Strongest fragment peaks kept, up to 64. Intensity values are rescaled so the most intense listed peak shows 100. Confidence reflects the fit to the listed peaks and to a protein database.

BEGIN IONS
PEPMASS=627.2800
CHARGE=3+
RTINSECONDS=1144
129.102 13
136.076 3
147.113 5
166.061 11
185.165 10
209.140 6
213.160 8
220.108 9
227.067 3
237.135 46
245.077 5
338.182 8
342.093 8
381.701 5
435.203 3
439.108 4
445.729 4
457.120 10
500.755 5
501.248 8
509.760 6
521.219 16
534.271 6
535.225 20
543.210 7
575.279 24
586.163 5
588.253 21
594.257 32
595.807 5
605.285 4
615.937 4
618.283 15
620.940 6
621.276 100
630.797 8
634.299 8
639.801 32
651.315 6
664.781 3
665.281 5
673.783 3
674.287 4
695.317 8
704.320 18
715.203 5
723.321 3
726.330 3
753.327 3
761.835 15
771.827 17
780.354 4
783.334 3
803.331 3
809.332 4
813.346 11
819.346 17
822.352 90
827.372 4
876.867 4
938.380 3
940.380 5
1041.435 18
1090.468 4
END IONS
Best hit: VHTGERPYMC(+57.02)DVC(+57.02)QK
Reliability: 0.99
Mods: carbamidomethylation on C10 and carbamidomethylation on C13; Calculated monoisotopic mass: 1878.8175 Da; Error: +0.4 ppm; Matched intensity: 50%; Bond coverage: 9 of 14; Neutral mass: 1878.818 Da; Residues the ladder does not order: G4-Y8, C10-D11
Matched peaks:
- y1-H2O, 129.102
- immonium Y, 136.076
- y1, 147.113
- a2, 209.140
- b2, 237.135
- b3, 338.182
- y3, 435.203
- y4, 534.271
- y8-H2O++, 543.210
- y14+++, 594.257
- precursor-H2O+++, 621.276
- b11-H2O++, 664.781
- b11-H2O++ M+1, 665.281
- b11++, 673.783
- b11++ M+1, 674.287
- b12++, 723.321
- y12++, 771.827
- b13++, 803.331
- y6, 809.332
- y13-H2O++, 813.346
- y13++, 822.352
- y7, 940.380

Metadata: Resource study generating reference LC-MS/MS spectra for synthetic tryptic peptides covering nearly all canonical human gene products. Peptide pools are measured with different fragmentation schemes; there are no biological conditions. Conditions of this sample: run type: standard. Fragmentation used: HCD. Origin: chemical peptide synthesis.